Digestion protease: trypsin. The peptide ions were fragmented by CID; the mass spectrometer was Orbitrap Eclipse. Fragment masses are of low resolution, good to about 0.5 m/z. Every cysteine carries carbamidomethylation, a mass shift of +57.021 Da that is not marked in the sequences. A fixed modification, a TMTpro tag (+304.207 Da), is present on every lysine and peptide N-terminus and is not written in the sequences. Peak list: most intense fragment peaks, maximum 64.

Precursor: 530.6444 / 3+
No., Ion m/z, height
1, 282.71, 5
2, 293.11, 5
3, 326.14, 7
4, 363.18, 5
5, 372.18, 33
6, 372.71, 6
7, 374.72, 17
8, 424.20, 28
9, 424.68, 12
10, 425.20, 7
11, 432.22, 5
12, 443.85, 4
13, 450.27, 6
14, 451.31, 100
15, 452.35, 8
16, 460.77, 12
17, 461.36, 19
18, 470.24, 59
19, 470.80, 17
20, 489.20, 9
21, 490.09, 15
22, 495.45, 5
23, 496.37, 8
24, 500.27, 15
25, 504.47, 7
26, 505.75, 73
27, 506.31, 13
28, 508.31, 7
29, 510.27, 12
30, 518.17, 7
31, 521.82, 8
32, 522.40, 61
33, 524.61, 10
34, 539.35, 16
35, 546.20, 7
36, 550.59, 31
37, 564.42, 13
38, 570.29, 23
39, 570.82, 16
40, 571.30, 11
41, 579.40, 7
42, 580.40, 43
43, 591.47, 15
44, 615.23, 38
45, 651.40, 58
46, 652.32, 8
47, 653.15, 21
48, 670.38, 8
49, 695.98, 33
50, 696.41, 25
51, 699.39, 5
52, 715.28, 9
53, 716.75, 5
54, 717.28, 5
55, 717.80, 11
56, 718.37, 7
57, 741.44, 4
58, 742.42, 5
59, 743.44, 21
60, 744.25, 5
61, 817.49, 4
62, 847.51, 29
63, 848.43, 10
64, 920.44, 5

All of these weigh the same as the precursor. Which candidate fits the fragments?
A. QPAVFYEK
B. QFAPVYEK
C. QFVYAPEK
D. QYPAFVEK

Option: B; peptide: QFAPVYEK. Matching b and y ions: 7 for A, 9 for B, 5 for C and 3 for D.

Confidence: confident, 99%
What each peak is:
372.18	y_3++
374.72	b_4++
424.20	b_5++
451.31	y_1
452.35	y_1 iso1
461.36	y_5-H2O++
470.24	y_5++
505.75	y_6++ or b_6++
524.61	parent-H2O+++
570.29	b_7++ or y_7-H2O++
579.40	y_7++
580.40	y_2 or b_2
651.40	b_3
652.32	b_3 iso1
743.44	y_3
744.25	y_3 iso1
847.51	b_5
848.43	b_5 iso1